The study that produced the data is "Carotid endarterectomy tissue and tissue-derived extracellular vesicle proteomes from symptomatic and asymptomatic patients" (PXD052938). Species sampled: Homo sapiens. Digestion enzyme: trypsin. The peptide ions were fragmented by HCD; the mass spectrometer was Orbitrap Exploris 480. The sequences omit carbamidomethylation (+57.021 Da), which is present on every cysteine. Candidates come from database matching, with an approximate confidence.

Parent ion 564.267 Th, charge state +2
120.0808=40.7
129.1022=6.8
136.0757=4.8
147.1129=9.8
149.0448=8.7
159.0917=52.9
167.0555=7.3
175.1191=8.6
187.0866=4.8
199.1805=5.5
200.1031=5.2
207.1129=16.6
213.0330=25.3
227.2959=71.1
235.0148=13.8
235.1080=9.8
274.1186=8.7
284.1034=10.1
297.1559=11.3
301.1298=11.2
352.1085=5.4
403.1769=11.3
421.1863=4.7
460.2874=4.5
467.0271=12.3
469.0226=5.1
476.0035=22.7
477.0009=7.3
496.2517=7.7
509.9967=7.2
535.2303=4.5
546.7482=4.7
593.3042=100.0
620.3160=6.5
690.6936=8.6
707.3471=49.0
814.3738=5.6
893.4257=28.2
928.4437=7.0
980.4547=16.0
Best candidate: FSWNPSYAR [secure, 99%]
PTMs: none
Chemical formula: C53H70N14O14
Calculated monoisotopic mass: 1126.5196 Da
Explained intensity: 59%
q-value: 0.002
From protein: Lactadherin (MFGE8, Q08431)
Protein positions: 260-268
Neutral mass: 1126.519 Da
Peptide ends: one end was not made by the enzyme
Identified fragments:
120.0808=40.7 immonium F
129.1022=6.8 ?
136.0757=4.8 immonium Y
147.1129=9.8 ?
149.0448=8.7 ?
159.0917=52.9 immonium W
167.0555=7.3 ?
175.1191=8.6 y1
187.0866=4.8 ?
199.1805=5.5 ?
200.1031=5.2 ?
207.1129=16.6 a2
213.0330=25.3 ?
227.2959=71.1 ?
235.0148=13.8 ?
235.1080=9.8 b2
274.1186=8.7 int(SW)
284.1034=10.1 ?
297.1559=11.3 y5++
301.1298=11.2 int(WN)
352.1085=5.4 ?
403.1769=11.3 b3-H2O
421.1863=4.7 b3
460.2874=4.5 ?
467.0271=12.3 ?
469.0226=5.1 ?
476.0035=22.7 ?
477.0009=7.3 ?
496.2517=7.7 y4
509.9967=7.2 ?
535.2303=4.5 b4
546.7482=4.7 ?
593.3042=100.0 y5
620.3160=6.5 ?
690.6936=8.6 ?
707.3471=49.0 y6
814.3738=5.6 ?
893.4257=28.2 y7
928.4437=7.0 ?
980.4547=16.0 y8